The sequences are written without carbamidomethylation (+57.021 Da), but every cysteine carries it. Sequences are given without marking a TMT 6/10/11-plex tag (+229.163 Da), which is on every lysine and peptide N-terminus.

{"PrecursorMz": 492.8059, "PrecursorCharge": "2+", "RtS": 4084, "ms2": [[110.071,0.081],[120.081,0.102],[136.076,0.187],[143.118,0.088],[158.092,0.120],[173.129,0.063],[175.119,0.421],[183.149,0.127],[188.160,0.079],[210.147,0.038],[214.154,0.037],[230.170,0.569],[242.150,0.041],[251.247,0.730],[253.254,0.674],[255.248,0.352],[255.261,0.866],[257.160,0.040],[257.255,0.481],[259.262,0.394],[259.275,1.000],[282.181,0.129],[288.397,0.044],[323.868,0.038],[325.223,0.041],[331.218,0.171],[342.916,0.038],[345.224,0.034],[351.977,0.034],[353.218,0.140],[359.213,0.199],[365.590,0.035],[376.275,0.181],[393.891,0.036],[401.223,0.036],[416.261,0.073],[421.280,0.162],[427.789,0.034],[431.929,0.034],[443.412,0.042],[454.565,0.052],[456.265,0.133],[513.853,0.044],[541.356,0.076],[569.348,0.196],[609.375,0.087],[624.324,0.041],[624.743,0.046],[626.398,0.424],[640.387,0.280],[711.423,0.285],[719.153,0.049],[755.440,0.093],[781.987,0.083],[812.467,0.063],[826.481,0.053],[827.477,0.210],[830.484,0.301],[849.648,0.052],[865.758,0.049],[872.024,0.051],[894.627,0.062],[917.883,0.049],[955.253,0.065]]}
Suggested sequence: EPLAAVR (99%)
Modifications: only the fixed ones | Molecular formula: C41[13C]4H78N11[15N]O12 | Monoisotopic mass: 983.5967 Da | Share of listed intensity explained: 32% | Bonds covered: 6 of 6 | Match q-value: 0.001 | From protein: UBX domain-containing protein 1 (MGAL_10B079089, A0A8B6HQZ9) | Position in protein: 284-290 | Protein's organism: Mytilus galloprovincialis | Order not fixed by the main ion series: none
Assignments:
158.092 → y1-NH3
175.119 → y1
230.170 → whole tag
242.150 → AAV internal
257.160 → y2-NH3
282.181 → PLA internal
331.218 → a1
345.224 → y3
353.218 → PLAA internal
359.213 → b1
416.261 → y4
456.265 → b2
541.356 → a3
569.348 → b3
609.375 → y6-NH3
626.398 → y6
640.387 → b4
711.423 → b5

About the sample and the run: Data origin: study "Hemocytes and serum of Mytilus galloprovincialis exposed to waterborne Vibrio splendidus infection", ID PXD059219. The sample was sourced from Mytilus galloprovincialis. The peptides come from proteins digested with trypsin. The measurements were made on LTQ Orbitrap Elite.